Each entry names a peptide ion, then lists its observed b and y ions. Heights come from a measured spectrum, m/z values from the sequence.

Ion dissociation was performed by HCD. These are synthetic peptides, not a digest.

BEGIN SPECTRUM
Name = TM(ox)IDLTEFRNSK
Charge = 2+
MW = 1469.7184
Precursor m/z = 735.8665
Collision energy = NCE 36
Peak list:
(147.113,180) [y1]
(234.145,130) [y2]
(249.090,1000) [b2]
(348.188,40) [y3]
(362.174,50) [b3]
(477.201,140) [b4]
(504.289,100) [y4]
(555.283,40) [y9^2+]
(590.285,50) [b5]
(611.825,40) [y10^2+]
(651.357,410) [y5]
(780.400,310) [y6]
(881.448,720) [y7]
(994.532,640) [y8]
(1109.559,770) [y9]
(1222.643,620) [y10]
END SPECTRUM

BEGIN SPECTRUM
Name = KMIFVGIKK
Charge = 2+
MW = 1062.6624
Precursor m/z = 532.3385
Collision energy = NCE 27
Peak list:
(147.113,1000) [y1]
(260.143,143) [b2]
(275.208,214) [y2]
(373.227,143) [b3]
(445.313,143) [y4]
(468.291,107) [y8^2+]
(520.295,71) [b4]
(544.382,143) [y5]
(619.364,107) [b5]
(676.385,36) [b6]
(691.450,321) [y6]
(789.469,214) [b7]
(804.534,643) [y7]
END SPECTRUM

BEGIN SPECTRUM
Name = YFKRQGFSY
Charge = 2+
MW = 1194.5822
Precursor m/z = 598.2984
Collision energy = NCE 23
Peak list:
(182.081,160) [y1]
(269.113,450) [y2]
(311.139,250) [b2]
(416.182,40) [y3]
(439.234,30) [b3]
(443.233,480) [y7^2+]
(464.245,410) [b7^2+]
(507.761,850) [b8^2+]
(516.767,1000) [y8^2+]
(595.335,150) [b4]
(601.262,70) [y5]
(723.394,110) [b5]
(757.363,370) [y6]
(780.415,100) [b6]
(885.458,740) [y7]
(927.484,380) [b7]
(1014.516,50) [b8]
(1032.526,180) [y8]
END SPECTRUM